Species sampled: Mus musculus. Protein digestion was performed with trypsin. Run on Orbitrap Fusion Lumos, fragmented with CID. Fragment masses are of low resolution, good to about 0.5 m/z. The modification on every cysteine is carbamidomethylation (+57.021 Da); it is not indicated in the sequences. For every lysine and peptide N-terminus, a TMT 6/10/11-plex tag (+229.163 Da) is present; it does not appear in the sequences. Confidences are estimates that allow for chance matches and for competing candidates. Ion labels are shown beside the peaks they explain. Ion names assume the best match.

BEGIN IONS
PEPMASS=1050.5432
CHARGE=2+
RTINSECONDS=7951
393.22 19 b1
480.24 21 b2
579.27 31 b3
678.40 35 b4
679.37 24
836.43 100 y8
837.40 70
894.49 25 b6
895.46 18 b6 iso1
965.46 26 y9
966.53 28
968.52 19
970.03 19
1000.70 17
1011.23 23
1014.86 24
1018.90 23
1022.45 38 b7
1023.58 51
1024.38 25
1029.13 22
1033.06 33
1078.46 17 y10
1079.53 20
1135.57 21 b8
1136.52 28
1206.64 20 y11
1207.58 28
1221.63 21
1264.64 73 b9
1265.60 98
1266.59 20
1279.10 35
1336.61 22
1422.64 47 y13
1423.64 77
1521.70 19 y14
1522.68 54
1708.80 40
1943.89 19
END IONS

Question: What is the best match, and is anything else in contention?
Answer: YSVVSEQLEPAAASTYR (confidence 0.99)

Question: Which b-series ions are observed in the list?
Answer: b1, b2, b3, b4, b6, b7, b8 and b9.

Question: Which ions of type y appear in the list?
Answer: y8, y9, y10, y11, y13 and y14.

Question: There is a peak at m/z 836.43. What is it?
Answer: That's y8 at m/z 836.43, in other words the last 8 residues (PAAASTYR), charge 1+.